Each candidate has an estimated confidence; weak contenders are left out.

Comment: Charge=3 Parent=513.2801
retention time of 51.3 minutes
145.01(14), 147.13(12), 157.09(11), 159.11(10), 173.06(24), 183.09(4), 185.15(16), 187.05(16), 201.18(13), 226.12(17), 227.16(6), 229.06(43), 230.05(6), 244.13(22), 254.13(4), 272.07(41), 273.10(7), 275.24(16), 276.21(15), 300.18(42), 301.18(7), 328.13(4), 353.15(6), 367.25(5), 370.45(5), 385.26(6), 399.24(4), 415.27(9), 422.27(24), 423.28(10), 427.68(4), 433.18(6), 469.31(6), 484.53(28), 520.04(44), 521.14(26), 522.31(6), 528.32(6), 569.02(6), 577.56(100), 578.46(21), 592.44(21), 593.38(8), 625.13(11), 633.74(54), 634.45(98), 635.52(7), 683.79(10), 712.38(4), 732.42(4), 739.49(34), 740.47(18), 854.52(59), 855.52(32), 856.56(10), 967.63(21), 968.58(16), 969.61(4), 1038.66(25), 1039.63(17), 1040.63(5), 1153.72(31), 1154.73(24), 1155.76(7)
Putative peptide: DGVIDALDFAVFKK (99%)
Calculated monoisotopic mass: 1536.8188 Da; Share of listed intensity explained: 61%; Cleavages seen: 11 of 13; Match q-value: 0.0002; Organism: Ruminiclostridium cellulolyticum; Order not fixed by the main ion series: D1-G2, A10-V11
Assignments: a2+ 145.01, y1+ 147.13, b2+ 173.06, a3+ 244.13, b3-H2O+ 254.13, b3+ 272.07, y2+ 275.24, b4-H2O+ 367.25, y6++ 370.45, b4+ 385.26, y3+ 422.27, y7++ 427.68, y8++ 484.53, y9++ 520.04, y10++ 577.56, y5+ 592.44, y5+ isotope 593.38, y11-H2O++ 625.13, y11++ 633.74, y12++ 683.79, y6+ 739.49, y6+ isotope 740.47, y7+ 854.52, y7+ isotope 855.52, y8+ 967.63, y8+ isotope 968.58, y9+ 1038.66, y9+ isotope 1039.63, y10+ 1153.72, y10+ isotope 1154.73

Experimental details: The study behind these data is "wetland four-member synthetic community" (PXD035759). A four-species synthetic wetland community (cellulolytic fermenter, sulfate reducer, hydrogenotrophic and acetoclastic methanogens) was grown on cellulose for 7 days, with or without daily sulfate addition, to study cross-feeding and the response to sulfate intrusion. Recorded for this sample: organism: Ruminiclostridium cellulolyticum + Desulfovibrio vulgaris + Methanospirillum hungatei + Methanosaeta concilii; strain: H10 + Hildenborough + JF-1 + GP6; material: cells (quad-culture cell pellet); medium: modified VM medium with 10 g/L cellulose. The proteins were cleaved with trypsin. Instrument and fragmentation method: LTQ Orbitrap Elite, HCD. Low-resolution MS/MS; allow 0.5 m/z on fragment masses.